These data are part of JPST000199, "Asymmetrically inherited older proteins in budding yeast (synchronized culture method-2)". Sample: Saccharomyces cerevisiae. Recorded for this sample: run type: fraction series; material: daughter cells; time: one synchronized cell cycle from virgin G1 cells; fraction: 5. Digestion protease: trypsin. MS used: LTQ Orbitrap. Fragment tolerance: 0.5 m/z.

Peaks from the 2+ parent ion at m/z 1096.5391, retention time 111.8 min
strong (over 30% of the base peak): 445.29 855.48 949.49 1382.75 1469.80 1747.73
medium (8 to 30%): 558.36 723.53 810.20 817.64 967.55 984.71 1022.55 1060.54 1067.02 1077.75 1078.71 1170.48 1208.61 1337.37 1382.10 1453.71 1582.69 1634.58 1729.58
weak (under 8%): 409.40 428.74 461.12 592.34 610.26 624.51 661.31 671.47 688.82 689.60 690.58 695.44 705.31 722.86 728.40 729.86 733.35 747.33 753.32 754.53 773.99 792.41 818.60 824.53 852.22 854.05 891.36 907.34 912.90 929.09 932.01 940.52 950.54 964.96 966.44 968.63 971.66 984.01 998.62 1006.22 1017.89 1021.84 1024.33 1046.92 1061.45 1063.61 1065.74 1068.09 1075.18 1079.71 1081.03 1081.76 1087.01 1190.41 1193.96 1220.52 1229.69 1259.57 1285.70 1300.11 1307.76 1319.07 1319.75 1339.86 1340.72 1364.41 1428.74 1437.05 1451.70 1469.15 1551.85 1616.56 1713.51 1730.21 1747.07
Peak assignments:
* 445.29 = y4
* 558.36 = y5
* 592.34 = b5-H2O
* 610.26 = b5
* 671.47 = y6
* 695.44 = a6
* 705.31 = b6-H2O
* 723.53 = b6
* 792.41 = b7-H2O
* 810.20 = b7
* 855.48 = y8
* 907.34 = b8
* 949.49 = y17 2+
* 967.55 = y9-NH3
* 968.63 = y9-NH3 M+1
* 984.71 = y9
* 1022.55 = b9
* 1170.48 = y10
* 1208.61 = b10
* 1285.70 = y11
* 1319.75 = b11-H2O
* 1337.37 = b11
* 1382.75 = y12
* 1451.70 = y13-H2O
* 1469.80 = y13
* 1582.69 = y14
* 1634.58 = b14
* 1747.73 = b15
What it could be:
* FFPSMISPDWEPSIIPSNK - secure
PTMs: none; Formula: C103H150N22O29S; Explained intensity: 66%; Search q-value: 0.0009